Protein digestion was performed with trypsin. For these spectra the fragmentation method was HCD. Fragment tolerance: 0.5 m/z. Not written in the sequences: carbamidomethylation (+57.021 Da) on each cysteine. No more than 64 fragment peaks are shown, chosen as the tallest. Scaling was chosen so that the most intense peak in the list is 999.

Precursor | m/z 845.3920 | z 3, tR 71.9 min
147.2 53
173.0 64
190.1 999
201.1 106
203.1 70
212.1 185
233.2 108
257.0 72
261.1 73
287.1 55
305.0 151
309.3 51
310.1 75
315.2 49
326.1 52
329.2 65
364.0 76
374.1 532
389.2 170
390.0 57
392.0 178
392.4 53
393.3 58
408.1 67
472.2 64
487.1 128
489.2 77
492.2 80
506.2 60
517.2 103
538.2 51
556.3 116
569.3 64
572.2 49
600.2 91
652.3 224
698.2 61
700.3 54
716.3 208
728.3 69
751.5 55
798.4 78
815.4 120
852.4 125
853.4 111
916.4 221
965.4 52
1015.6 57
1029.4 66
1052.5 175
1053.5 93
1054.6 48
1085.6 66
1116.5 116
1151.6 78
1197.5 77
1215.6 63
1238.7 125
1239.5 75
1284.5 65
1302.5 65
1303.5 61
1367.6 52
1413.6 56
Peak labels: 147.2 -> y1, 190.1 -> b1, 287.1 -> b2-H2O, 305.0 -> b2, 364.0 -> a3, 374.1 -> b3-H2O, 392.0 -> b3, 393.3 -> y3, 487.1 -> b4-H2O, 538.2 -> y4-H2O, 556.3 -> y4, 652.3 -> y11^2, 716.3 -> y5 or b6, 798.4 -> y6-NH3, 815.4 -> y6, 852.4 -> y14-H2O^2, 916.4 -> y7, 1015.6 -> y17^2, 1029.4 -> y8, 1116.5 -> y9, 1215.6 -> y10, 1413.6 -> y12-NH3
Peptide: (+42.01)-M(+15.99)DSLPNPYQQSVSLTVCYM(+15.99)VK [high, 99%]
Mods: acetylation on the N-terminus, oxidation on M1 and oxidation on M19; Elemental formula: C109H172N26O37S3; Intensity explained: 53%; Observed mass: 2533.154 Da